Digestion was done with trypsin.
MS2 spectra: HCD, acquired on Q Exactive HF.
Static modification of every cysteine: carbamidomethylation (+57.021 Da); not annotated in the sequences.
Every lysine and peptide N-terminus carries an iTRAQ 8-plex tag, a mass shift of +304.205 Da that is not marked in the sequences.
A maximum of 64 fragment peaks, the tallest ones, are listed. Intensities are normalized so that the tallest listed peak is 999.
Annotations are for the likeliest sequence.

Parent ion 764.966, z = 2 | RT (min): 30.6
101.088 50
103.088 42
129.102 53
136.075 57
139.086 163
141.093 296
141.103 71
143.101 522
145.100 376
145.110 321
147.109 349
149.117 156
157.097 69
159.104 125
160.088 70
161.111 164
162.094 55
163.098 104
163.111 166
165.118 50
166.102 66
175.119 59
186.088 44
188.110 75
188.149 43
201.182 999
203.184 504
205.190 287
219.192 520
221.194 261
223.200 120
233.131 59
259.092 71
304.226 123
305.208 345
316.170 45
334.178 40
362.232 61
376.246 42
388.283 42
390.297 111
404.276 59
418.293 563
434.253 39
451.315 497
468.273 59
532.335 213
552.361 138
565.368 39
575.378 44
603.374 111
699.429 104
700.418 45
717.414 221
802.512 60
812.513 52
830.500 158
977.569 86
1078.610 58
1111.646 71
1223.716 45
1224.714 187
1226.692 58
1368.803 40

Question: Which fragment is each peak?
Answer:
451.315: y1+ +K
552.361: y2+ +T
699.429: y3+ +F
812.513: y4+ +L
1111.646: y7+ +NAN
418.293: b1+ +L
532.335: b2+ +N
603.374: b3+ +A
717.414: b4+ +N
830.500: b5+ +L
977.569: b6+ +F
1078.610: b7+ +T
390.297: a1+
575.378: a3+
305.208: tag ion

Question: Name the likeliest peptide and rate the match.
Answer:
1. LNANLFTK - 99%